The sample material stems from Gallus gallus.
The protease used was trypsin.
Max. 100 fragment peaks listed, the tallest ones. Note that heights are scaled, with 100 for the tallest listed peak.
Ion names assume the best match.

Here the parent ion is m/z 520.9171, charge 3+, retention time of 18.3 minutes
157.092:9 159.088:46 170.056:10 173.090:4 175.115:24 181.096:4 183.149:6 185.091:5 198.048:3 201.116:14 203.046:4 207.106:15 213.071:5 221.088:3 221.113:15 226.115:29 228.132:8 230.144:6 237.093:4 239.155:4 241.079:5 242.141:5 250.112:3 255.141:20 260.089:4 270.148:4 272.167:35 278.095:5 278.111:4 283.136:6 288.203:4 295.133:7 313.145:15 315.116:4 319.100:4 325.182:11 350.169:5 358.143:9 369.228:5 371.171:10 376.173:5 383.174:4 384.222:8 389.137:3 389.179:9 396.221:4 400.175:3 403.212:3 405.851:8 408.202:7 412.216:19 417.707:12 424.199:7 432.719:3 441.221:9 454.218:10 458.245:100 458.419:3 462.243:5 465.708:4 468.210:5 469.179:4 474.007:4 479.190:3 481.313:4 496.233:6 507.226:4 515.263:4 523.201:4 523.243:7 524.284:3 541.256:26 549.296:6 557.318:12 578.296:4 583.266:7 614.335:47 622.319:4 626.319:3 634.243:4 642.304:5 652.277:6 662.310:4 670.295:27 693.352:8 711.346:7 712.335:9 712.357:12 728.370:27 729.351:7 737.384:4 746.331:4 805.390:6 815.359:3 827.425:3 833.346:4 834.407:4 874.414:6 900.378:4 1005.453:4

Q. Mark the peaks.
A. y1 at 175.12, y2 at 272.17, y3 at 458.25, y4 at 557.32, y5 at 614.34, y6 at 728.37, b2 at 185.09, b3 at 313.15, b4 at 412.22, b5 at 541.26, b6 at 670.30, b7 at 833.35, y2-NH3 at 255.14, y3-NH3 at 441.22, y3-NH3^2 at 221.11, y6-NH3 at 711.35, y7-NH3 at 874.41, b3-H2O at 295.13, b5-H2O at 523.24, b6-H2O at 652.28, b7-H2O at 815.36, a2 at 157.09, a4 at 384.22, a6 at 642.30, internal PQ at 226.12, internal QV at 228.13, internal YN-CO at 250.11, internal YN at 278.11, internal PQV at 325.18, internal PQVE at 454.22, internal PQVEE at 583.27, internal PQVEEY at 746.33, immonium W at 159.09

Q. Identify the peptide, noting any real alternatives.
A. SPQVEEYNGVWPR (99%)

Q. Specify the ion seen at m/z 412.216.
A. m/z 412.216 represents b4, namely the first 4 residues (SPQV), charge 1+.

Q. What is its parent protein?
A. Vitellogenin-2 (VTG2, P02845), residues 74 to 86.

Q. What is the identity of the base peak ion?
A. The peak at m/z 458.245 comes from y3, that is, the last 3 residues (WPR), charge 1+.

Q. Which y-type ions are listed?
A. y1, y2, y3, y4, y5 and y6.